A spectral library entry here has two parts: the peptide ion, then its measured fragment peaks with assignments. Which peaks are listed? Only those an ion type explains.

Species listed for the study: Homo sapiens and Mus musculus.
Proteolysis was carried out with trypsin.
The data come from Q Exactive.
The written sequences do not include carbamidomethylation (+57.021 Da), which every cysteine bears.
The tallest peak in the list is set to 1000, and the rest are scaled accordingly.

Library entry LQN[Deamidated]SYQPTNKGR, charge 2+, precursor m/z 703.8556
[101.07, 61] = immonium Q
[136.08, 123] = immonium Y
[175.12, 79] = y1
[214.15, 55] = a2
[225.12, 188] = b2-NH3
[232.14, 81] = y2
[242.15, 417] = b2
[292.13, 69] = int(YQ)
[360.23, 76] = y3
[494.19, 54] = int(QN[Deamidated]SY)
[525.77, 167] = y9(2+)
[575.32, 50] = y5
[583.28, 293] = y10(2+)
[638.31, 156] = y11-H2O(2+)
[638.80, 225] = y11-NH3(2+)
[672.38, 1000] = y6
[695.35, 136] = precursor-NH3(2+)
[718.31, 54] = b6-NH3
[800.43, 214] = y7
[1050.53, 152] = y9
[1147.54, 54] = y10-H2O
[1148.52, 111] = y10-NH3
[1165.56, 895] = y10
Reliability: 99%

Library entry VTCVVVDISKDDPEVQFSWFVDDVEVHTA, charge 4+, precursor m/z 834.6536
[232.11, 152] = int(CV-CO)
[239.11, 154] = int(HT)
[260.11, 177] = int(CV)
[274.12, 168] = int(SW)
[310.15, 359] = y3-H2O
[328.16, 802] = y3
[343.14, 324] = b3-H2O
[359.18, 154] = int(CVV)
[361.15, 362] = b3
[427.23, 200] = y4
[460.22, 546] = b4
[556.27, 363] = y5
[559.29, 505] = b5
[655.34, 221] = y6
[658.36, 227] = b6
[770.37, 353] = y7
[773.38, 291] = b7
[779.38, 407] = b14(2+)
[828.91, 153] = b15(2+)
[867.38, 230] = y8-H2O
[885.40, 1000] = y8
[984.46, 841] = y9
[1131.53, 727] = y10
[1317.61, 218] = y11
[1331.65, 441] = b12
[1404.65, 176] = y12
[1557.75, 208] = b14
[1656.82, 264] = b15
Reliability: 99%

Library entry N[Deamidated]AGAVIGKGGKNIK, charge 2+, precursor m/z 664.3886
[129.10, 1000] = y1-H2O
[130.09, 205] = y1-NH3
[147.11, 387] = y1
[159.08, 222] = a2
[228.13, 145] = int(NI)
[244.09, 219] = b3
[287.14, 246] = a4
[315.13, 632] = b4
[386.21, 301] = a5
[414.20, 412] = b5
[507.33, 175] = y10(2+)
[571.36, 168] = y12(2+)
[606.87, 410] = y13(2+)
[616.38, 244] = y6
[744.47, 161] = y7
[801.49, 673] = y8
[914.58, 629] = y9
[1013.64, 202] = y10
Reliability: 99%